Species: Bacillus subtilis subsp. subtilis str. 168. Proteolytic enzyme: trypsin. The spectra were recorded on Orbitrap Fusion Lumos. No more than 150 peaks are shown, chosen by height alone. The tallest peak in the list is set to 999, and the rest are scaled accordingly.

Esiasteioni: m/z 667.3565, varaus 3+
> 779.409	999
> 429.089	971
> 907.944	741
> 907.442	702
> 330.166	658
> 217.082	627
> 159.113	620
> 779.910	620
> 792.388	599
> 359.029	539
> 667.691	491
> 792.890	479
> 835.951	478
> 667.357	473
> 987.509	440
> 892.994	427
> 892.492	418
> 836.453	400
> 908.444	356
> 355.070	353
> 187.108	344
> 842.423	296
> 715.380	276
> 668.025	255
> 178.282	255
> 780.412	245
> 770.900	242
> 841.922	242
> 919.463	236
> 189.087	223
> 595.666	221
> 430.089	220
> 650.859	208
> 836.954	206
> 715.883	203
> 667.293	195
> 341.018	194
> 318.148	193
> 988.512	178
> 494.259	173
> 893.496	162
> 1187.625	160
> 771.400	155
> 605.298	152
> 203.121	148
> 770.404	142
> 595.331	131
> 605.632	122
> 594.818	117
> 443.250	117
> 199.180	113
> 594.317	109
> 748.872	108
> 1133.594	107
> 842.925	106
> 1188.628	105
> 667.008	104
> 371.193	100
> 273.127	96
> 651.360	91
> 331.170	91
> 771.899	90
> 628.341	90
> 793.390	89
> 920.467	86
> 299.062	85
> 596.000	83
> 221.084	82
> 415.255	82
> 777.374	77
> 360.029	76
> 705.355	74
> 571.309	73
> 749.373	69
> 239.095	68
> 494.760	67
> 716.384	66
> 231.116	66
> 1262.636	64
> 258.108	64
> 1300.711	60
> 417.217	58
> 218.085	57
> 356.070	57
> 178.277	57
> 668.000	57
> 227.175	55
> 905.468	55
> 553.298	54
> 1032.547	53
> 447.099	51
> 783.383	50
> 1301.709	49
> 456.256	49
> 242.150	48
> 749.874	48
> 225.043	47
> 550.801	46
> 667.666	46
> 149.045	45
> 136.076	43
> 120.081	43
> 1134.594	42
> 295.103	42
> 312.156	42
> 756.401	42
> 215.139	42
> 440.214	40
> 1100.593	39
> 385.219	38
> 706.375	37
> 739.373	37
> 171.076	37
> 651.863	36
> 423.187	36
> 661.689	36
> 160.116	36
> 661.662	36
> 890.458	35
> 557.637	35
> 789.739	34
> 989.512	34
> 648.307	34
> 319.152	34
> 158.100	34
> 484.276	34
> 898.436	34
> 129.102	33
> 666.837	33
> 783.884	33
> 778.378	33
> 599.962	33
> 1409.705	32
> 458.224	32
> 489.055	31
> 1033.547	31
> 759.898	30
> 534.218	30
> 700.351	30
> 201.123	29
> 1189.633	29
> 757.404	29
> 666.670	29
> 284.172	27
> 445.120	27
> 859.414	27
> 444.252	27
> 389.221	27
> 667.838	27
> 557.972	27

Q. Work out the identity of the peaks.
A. y6 = 777.374, y7 +L = 890.458, y8 +P = 987.509, y8 2+ = 494.259, y9 +L = 1100.593, y9 2+ = 550.801, y10 +S = 1187.625, y10 2+ = 594.317, y11 +I = 1300.711, y11 2+ = 650.859, y12 2+ +E = 715.380, y13 2+ +Q = 779.409, y14 2+ +I = 835.951, y14 3+ = 557.637, y15 2+ +L = 892.492, y15 3+ = 595.331, b2 +SE = 217.082, b3 +L = 330.166, b4 +I = 443.250, b5 +Q = 571.309, b6 +E = 700.351, y1-H2O = 129.102, y12-H2O 2+ = 706.375, y13-H2O 2+ = 770.404, y13-NH3 2+ = 770.900, b3-H2O = 312.156, b5-H2O = 553.298, a2 = 189.087, a4 = 415.255, prec 3+ = 667.357, internal IQE = 371.193, internal QEIS = 458.224, internal ELIQ = 484.276, b2 isotope = 218.085, b3 isotope = 331.170, b4 isotope = 444.252, y8 2+ isotope = 494.760, y14 3+ isotope = 557.972, y10 2+ isotope = 594.818, y15 3+ isotope = 595.666, y15 3+ 2nd isotope = 596.000, y11 2+ isotope = 651.360, y11 2+ 2nd isotope = 651.863, prec 3+ isotope = 667.691, prec 3+ 2nd isotope = 668.025, y12 2+ isotope = 715.883, y12 2+ 2nd isotope = 716.384, y13-NH3 2+ isotope = 771.400, y13-NH3 2+ 2nd isotope = 771.899, y6 isotope = 778.378, y13 2+ isotope = 779.910, y13 2+ 2nd isotope = 780.412, y14 2+ isotope = 836.453, y14 2+ 2nd isotope = 836.954, y15 2+ isotope = 892.994, y15 2+ 2nd isotope = 893.496, y8 isotope = 988.512, y8 2nd isotope = 989.512, y10 isotope = 1188.628, y10 2nd isotope = 1189.633, y11 isotope = 1301.709

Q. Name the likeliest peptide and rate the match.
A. SELIQEISLPLSEEERK
Confidence: near certain, 99%